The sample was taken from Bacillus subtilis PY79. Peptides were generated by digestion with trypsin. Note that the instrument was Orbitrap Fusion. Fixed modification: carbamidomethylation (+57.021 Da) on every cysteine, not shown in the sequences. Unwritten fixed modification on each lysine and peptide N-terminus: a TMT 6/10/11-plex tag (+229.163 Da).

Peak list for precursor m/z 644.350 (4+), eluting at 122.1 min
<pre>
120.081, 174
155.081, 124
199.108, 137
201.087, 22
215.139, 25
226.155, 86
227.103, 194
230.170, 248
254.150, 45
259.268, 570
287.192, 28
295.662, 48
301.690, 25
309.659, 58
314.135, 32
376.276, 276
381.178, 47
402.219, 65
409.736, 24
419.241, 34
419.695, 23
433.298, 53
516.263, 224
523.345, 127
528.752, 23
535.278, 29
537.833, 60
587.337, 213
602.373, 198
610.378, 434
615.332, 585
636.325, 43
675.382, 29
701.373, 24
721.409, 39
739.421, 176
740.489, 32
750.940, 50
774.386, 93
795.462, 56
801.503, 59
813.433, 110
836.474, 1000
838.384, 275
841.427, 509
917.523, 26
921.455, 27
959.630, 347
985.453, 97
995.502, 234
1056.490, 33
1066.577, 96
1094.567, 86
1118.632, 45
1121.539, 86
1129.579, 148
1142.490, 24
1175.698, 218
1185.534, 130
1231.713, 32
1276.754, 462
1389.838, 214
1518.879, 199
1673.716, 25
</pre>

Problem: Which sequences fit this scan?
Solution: {"GM[+15.9949]TTSDFAEITTDKPEK": 0.90}

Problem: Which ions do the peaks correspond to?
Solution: 120.081: imm F, 230.170: cleaved tag, 287.192: b1, 301.690: y3²⁺, 376.276: y1, 535.278: b3, 537.833: y5²⁺, 602.373: y3, 636.325: b4, 750.940: y9-H2O²⁺, 774.386: b6-CH4SO, 795.462: y10²⁺, 838.384: b6, 921.455: b7-CH4SO, 959.630: y4, 985.453: b7, 1056.490: b8, 1121.539: b9-CH4SO, 1175.698: y6, 1185.534: b9, 1276.754: y7, 1389.838: y8, 1518.879: y9

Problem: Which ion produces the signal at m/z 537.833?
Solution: The peak at m/z 537.833 is the ion y5²⁺, which here means the last 5 residues (DKPEK), charge 2+.

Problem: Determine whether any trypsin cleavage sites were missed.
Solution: Count: 0.

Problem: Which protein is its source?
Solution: Large ribosomal subunit protein uL2 (rplB, P42919), residues 15 to 31.

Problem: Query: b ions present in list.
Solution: b1, b3, b4, b6, b7, b8 and b9.